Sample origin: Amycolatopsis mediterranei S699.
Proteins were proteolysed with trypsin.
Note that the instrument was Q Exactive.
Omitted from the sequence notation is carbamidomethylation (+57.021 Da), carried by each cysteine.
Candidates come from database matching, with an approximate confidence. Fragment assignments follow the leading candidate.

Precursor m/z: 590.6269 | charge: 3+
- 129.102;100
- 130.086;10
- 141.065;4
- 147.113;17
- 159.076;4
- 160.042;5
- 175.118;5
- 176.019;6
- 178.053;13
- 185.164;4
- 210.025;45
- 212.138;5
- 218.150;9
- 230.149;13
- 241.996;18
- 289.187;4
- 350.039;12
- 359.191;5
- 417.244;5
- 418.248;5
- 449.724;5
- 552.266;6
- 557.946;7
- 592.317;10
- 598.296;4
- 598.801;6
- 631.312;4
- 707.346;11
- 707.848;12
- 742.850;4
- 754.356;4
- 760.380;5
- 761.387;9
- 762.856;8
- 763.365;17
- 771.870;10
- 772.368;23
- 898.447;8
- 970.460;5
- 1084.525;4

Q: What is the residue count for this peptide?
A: 16 residues long.

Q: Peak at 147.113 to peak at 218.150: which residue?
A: The spacing comes out at 71.037. That corresponds to alanine (A), residue mass 71.037.

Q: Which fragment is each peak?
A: 129.10 is y1-H2O | 147.11 is y1 | 230.15 is b2 | 130.09 is y1-NH3 | 218.15 is y2 | 359.19 is b3 | 212.14 is b2-H2O | 760.38 is y7 | 417.24 is y4 | 289.19 is y3

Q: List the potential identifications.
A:
#1 TKETDLNAHDIDQAAK (prob. 99%)